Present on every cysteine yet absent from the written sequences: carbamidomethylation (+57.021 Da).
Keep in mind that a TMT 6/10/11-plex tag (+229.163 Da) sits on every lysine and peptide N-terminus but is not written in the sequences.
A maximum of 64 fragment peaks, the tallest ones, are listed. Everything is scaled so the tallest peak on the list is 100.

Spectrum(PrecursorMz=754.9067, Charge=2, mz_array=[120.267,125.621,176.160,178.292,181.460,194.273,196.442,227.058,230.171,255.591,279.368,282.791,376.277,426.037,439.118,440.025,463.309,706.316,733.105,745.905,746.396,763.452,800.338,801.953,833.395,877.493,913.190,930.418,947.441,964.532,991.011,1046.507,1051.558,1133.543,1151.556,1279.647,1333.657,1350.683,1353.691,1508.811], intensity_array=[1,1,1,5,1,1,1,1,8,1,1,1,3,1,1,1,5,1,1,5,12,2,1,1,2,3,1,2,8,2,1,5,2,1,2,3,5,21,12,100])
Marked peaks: 230.171 [tag ion] | 376.277 [y_1+] | 463.309 [y_2+] | 745.905 [precursor-H2O++] | 746.396 [precursor-NH3++] | 763.452 [y_5+] | 833.395 [b_6+] | 877.493 [y_6+] | 930.418 [b_7-NH3+] | 947.441 [b_7+] | 964.532 [y_7+] | 1046.507 [b_8+] | 1051.558 [y_8+] | 1133.543 [b_9+] | 1508.811 [precursor+]
Top hit: NNSSNSNVSK (confidence 99%)
Calculated mass: 1507.7996 Da; Precursor error: -0.5 ppm; Bond coverage: 8 of 9; Protein's organism: Mus musculus; Order not shown by the fragments: N1-N2

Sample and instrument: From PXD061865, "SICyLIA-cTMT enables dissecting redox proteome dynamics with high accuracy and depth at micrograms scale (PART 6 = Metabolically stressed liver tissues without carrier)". Biological source: Mus musculus. Recorded for this sample: strain: C57BL/6J background; material: liver; tmt channels: wild type and ob/ob mouse livers. The peptides result from digestion with trypsin. Instrument used: Orbitrap Fusion Lumos. The software merged each recognised isotope cluster into one peak at charge 1.